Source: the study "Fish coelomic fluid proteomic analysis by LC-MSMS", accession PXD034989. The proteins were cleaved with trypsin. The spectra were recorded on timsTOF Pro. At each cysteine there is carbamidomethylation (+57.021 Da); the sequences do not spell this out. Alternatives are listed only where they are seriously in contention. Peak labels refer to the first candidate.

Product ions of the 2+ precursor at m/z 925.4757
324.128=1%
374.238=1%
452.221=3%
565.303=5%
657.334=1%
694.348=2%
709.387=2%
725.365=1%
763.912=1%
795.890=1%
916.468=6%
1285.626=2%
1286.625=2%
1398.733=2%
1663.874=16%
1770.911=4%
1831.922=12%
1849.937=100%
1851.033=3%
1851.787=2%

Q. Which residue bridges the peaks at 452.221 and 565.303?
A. Gap 113.082: leucine or isoleucine (L/I), residue mass 113.084.

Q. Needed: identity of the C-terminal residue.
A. Lysine, K.

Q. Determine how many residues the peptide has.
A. 16 amino acid residues.

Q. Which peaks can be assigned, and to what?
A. y3 = 374.24, y6 = 709.39, y11 = 1285.63, y12 = 1398.73, y13 2+ = 763.91, y14 = 1663.87, b3 = 324.13, b4 = 452.22, b5 = 565.30, b6 = 694.35, b12 2+ = 657.33, prec-H2O 2+ = 916.47, prec = 1849.94, y11 iso1 = 1286.63

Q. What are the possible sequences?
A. {"ADHKIEGYQVTAYLNK": 0.99}

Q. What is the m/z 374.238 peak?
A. Ion y3 is the peak at m/z 374.238: the last 3 residues (LNK), charge 1+.

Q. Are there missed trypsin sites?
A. Yes: after K4 (1 in all).

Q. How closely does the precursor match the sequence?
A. Taking 925.4758 as the calculated m/z, the error equals -0.1 ppm.

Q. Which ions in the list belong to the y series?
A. y3, y6, y11, y12, y13 and y14.